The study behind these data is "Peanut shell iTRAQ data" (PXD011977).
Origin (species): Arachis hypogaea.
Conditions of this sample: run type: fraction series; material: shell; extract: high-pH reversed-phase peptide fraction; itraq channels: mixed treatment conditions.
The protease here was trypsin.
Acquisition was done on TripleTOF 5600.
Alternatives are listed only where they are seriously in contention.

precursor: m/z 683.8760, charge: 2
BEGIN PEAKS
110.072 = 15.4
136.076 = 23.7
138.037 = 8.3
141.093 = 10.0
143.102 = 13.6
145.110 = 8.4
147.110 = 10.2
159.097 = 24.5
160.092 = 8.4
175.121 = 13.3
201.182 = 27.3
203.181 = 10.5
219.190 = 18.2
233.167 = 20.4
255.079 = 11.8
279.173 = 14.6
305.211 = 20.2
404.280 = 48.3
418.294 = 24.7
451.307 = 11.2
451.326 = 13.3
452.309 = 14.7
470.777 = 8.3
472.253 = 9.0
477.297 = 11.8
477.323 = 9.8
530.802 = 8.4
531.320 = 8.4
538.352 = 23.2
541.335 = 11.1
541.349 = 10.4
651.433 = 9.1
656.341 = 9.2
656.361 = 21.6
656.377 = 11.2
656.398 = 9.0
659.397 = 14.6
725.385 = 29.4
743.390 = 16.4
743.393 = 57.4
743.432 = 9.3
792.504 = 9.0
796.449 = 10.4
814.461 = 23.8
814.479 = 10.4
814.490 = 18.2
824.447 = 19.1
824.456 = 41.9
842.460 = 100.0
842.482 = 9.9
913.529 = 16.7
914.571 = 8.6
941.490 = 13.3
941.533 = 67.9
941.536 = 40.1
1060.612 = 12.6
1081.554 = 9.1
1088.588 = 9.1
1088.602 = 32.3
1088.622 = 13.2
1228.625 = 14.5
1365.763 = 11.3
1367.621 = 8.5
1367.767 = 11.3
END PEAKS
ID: (itraq8)-VHDSVVFIF
Probability: 99%
Other contenders: nothing close
Modifications: an iTRAQ 8-plex tag on the N-terminus
Chemical formula: C59[13C]7H99N14[15N]O16
Calculated monoisotopic mass: 1365.7599 Da
Explained intensity: 38%
Protein: V-type proton ATPase subunit (Ahy_A04g017692, A0A444ZQB2)
Location: 343-351
Taxon: Arachis hypogaea
Observed mass: 1365.737 Da
Explained peaks:
imm H: 110.07
y2: 279.17
cleaved tag: 305.21
b1: 404.28
b2: 541.34
b3: 656.36
b4-H2O: 725.39
b4: 743.39
b5-H2O: 824.46
b5: 842.46
b6: 941.54
a7: 1060.61
b7: 1088.60